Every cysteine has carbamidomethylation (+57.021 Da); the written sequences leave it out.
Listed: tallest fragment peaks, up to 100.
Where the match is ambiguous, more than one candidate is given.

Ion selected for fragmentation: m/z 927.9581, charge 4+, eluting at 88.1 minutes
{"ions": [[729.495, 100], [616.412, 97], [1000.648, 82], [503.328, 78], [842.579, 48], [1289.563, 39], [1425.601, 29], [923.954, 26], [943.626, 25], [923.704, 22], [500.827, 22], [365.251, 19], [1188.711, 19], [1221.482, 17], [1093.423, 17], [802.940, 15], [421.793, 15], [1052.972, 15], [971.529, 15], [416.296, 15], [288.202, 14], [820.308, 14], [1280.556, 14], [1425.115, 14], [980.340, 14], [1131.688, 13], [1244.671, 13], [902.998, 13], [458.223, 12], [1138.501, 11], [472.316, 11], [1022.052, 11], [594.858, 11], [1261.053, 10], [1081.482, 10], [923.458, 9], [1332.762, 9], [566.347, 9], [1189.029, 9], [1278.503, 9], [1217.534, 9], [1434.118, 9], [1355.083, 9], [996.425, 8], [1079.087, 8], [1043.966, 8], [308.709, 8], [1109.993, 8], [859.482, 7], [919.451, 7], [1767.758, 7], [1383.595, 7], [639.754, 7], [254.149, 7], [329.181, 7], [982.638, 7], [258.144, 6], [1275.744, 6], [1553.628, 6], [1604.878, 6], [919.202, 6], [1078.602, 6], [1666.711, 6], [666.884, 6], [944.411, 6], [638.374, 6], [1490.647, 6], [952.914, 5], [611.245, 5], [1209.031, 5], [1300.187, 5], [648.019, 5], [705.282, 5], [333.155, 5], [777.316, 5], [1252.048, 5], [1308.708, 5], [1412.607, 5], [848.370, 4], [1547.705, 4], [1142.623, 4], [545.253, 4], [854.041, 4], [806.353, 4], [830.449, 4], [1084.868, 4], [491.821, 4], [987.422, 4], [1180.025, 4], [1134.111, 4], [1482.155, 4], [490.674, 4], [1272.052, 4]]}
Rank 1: KEAESCDCLQGFQLTHSLGGGTGSGMGTLLISKIR (0.80); alternatively KEAESCDCLQGFQLTHSLGGGTGSGMGTLLLSKIR (0.20)
The sequence fits with Ile and with Leu.
Assigned peaks (first sequence):
258.144 b2
288.202 y2
308.709 y5++
329.181 b3
333.155 internal QGF
365.251 y6++
416.296 y3
421.793 y7++
458.223 b4
472.316 y8++
490.674 b8++
491.821 y9-H2O++
500.827 y9++
503.328 y4
545.253 b5
566.347 y10++
594.858 y11++
611.245 b10++
616.412 y5
638.374 y12++
639.754 b11++
648.019 y20+++
666.884 y13++
705.282 b6
729.495 y6
777.316 b13++
802.940 y17++
820.308 b7
842.579 y7
859.482 y18++
902.998 y19++
923.458 precursor-H2O++++
923.704 precursor-NH3++++
923.954 precursor-NH3++++ iso1
943.626 y8
952.914 b16++
971.529 y20++
980.340 b8
982.638 y9-H2O
987.422 b17-H2O++
996.425 b17++
1000.648 y9
1022.052 y21++
1043.966 b18-H2O++
1052.972 b18++
1081.482 b19++
1093.423 b9
1109.993 b20++
1131.688 y10
1134.111 y23-NH3++
1138.501 b21++
1142.623 y23++
1180.025 b22-H2O++
1188.711 y11
1189.029 b22++
1209.031 b23-NH3++
1217.534 b23++
1221.482 b10
1244.671 y25++
1252.048 b24-H2O++
1261.053 b24++
1275.744 y12
1278.503 b11
1280.556 b25-H2O++
1289.563 b25++
1300.187 y26-NH3++
1332.762 y13
1355.083 b26++
1383.595 b27++
1425.115 b28-H2O++
1434.118 b28++
1482.155 b29-NH3++
1490.647 b29++
1553.628 b13
1604.878 y17
1666.711 b14
1767.758 b15

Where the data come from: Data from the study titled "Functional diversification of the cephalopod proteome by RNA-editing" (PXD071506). Species in the dataset: Homo sapiens and Doryteuthis pealeii. Multi-protease digestion for abundance proteomics, phosphopeptide enrichment, and solvent-shift protein stability assays; LC-MS/MS on an Orbitrap Exploris 480. Cleavage enzyme: trypsin. Setup: Orbitrap Exploris 480, HCD.